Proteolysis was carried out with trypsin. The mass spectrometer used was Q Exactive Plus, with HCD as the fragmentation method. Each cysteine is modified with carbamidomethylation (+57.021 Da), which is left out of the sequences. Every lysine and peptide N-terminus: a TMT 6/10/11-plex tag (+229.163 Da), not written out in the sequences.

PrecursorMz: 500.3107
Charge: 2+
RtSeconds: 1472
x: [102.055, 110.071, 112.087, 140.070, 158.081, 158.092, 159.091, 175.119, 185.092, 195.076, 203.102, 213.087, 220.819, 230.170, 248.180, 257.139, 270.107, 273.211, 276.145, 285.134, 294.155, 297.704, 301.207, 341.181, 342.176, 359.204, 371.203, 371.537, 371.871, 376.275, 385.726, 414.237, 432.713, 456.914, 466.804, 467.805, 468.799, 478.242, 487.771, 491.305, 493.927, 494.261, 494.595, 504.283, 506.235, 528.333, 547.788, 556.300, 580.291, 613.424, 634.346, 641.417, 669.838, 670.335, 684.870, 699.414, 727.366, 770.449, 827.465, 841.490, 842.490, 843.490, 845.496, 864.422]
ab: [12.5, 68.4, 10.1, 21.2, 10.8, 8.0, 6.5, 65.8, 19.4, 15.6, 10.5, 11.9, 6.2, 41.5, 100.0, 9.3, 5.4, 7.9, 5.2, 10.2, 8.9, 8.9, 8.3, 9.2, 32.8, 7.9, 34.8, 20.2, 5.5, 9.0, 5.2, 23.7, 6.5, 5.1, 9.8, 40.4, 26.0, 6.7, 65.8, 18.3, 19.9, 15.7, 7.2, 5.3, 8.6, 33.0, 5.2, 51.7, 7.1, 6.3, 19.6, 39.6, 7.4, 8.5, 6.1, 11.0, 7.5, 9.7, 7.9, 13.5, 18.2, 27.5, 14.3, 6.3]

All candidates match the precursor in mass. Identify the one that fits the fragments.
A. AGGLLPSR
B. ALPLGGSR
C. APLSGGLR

Option A: AGGLLPSR.

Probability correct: 95%
Marked peaks:
ion	m/z
imm R-17	112.09
y1-17	158.09
y1	175.12
intact tag	230.17
a1	273.21
b1	301.21
y3-17	342.18
y3	359.20
precursor-18^2	491.31
b4	528.33
a5	613.42
b5	641.42
y7	699.41